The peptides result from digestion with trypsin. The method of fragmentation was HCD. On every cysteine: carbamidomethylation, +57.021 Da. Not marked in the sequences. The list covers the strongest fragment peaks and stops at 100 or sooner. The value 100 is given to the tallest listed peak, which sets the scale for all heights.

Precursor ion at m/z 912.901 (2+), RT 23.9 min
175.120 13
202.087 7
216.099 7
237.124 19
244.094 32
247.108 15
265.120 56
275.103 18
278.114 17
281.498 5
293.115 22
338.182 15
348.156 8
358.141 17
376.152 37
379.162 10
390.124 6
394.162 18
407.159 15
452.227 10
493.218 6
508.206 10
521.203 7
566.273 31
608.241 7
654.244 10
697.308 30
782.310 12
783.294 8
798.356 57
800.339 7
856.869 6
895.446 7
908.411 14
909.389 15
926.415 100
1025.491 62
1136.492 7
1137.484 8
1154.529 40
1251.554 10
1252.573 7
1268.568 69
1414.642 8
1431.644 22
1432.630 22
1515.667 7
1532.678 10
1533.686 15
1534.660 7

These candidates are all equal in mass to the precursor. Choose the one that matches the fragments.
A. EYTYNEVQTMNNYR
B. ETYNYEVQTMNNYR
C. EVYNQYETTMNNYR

Choose A, EYTYNEVQTMNNYR.

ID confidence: firm, 99%
Peaks accounted for: 926.415 = y7+ | 1268.568 = y10+ | 1025.491 = y8+ | 798.356 = y6+ | 265.120 = a2+ | 1154.529 = y9+ | 376.152 = b3-H2O+ | 244.094 = internal NE | 566.273 = y4+ | 697.308 = y5+ | 1431.644 = y11+ | 293.115 = b2+ | 275.103 = b2-H2O+ | 394.162 = b3+ | 278.114 = internal YN | 909.389 = y7-NH3+ | 338.182 = y2+ | 1533.686 = y12+ iso1 | 407.159 = internal YNE | 908.411 = y7-H2O+ | 175.120 = y1+ | 782.310 = b6-H2O+ | 1532.678 = y12+ | 379.162 = internal TYN | 1251.554 = y10-NH3+ | 508.206 = internal TYNE | 654.244 = b5-NH3+ | 452.227 = y3+ | 783.294 = b6-NH3+ | 1137.484 = y9-NH3+ | 216.099 = internal NE-CO | 1515.667 = y12-NH3+